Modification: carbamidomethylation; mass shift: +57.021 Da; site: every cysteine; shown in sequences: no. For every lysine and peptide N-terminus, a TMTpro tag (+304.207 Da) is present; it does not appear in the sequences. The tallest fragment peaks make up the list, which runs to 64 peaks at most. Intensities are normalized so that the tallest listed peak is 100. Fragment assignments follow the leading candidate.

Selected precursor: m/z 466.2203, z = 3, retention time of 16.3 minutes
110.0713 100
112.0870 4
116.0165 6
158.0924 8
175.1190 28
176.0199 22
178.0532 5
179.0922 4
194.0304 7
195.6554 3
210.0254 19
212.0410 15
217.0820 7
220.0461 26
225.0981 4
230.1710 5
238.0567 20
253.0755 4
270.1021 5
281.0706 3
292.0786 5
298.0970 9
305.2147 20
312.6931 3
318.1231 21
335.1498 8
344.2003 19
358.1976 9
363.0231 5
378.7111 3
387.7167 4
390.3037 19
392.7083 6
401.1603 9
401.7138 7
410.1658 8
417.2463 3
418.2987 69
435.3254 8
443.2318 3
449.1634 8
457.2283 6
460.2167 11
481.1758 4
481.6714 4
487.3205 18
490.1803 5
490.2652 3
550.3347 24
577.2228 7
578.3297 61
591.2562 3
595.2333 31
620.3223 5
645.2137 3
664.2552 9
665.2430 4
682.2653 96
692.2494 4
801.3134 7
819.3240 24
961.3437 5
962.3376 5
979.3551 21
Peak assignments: {"175.1190": "y1 +R", "335.1498": "y2 +C", "595.2333": "y4 +EM", "682.2653": "y5 +S", "819.3240": "y6 +H", "410.1658": "y6^2", "979.3551": "y7 +C", "490.1803": "y7^2", "418.2987": "b1 +L", "578.3297": "b2 +C", "358.1976": "b3^2 +H", "401.7138": "b4^2 +S", "158.0924": "y1-NH3", "318.1231": "y2-NH3", "449.1634": "y3-NH3", "577.2228": "y4-H2O", "664.2552": "y5-H2O", "665.2430": "y5-NH3", "801.3134": "y6-H2O", "401.1603": "y6-H2O^2", "961.3437": "y7-H2O", "481.1758": "y7-H2O^2", "481.6714": "y7-NH3^2", "392.7083": "b4-H2O^2", "457.2283": "b5-H2O^2", "390.3037": "a1", "550.3347": "a2", "460.2167": "prec-H2O^3", "217.0820": "int(SE)", "225.0981": "int(HS)", "270.1021": "int(CH-CO)", "292.0786": "int(MC)", "298.0970": "int(CH)", "110.0713": "H immonium", "112.0870": "R-NH3 immonium", "305.2147": "whole tag"}
Proposed sequence: LCHSEMCR (confident, 99%)
Molecular formula: C49[13C]7H94N16[15N]2O17S3
Theoretical neutral mass: 1395.6382 Da
Precursor error: +0.6 ppm
Intensity explained: 74%
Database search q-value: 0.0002
Neutral mass: 1395.639 Da
Residues whose order the peaks leave open: E5-M6

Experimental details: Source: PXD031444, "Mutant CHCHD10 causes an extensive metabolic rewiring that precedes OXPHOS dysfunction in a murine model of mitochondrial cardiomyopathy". Sample source (organism): Mus musculus. Sample conditions: material: heart. The protease used was trypsin. Fragment spectra were generated by HCD and measured on Orbitrap Fusion Lumos.